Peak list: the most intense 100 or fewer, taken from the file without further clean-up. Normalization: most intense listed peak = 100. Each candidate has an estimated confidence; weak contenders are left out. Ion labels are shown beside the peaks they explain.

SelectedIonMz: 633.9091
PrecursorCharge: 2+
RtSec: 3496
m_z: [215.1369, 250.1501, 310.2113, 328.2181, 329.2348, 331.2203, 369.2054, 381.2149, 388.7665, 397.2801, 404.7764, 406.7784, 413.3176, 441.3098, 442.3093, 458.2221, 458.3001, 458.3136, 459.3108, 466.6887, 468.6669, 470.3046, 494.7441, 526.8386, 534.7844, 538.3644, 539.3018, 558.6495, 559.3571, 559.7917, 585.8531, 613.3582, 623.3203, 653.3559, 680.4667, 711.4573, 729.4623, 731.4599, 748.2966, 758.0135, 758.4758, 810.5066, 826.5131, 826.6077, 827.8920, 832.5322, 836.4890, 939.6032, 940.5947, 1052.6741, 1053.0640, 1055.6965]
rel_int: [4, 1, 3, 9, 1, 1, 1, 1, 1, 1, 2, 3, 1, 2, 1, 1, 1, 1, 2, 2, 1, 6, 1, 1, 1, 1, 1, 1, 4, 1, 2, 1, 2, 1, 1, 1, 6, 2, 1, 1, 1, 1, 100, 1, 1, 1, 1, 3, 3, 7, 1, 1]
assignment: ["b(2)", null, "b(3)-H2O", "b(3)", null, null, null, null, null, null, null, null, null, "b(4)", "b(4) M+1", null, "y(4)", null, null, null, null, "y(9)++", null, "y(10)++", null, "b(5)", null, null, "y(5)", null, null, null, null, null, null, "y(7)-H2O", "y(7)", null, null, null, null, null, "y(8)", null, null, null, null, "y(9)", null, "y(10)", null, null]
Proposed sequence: TLILPGLTGLLR, probability 99%
Modifications: none
Molecular formula: C59H107N15O15
Precursor error: -2.7 ppm
Explained intensity: 78%
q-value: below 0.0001
Neutral mass: 1265.804 Da
Order taken from the database: T1-L2, G6-L7, G9-R12

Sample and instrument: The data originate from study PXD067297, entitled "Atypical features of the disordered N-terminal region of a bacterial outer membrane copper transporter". The sample was taken from Caulobacter vibrioides NA1000. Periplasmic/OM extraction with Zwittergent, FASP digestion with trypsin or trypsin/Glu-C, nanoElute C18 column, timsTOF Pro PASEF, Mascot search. Sample details: strain: NA1000; medium: PYE. Cleavage enzyme: trypsin. MS/MS acquired on timsTOF Pro.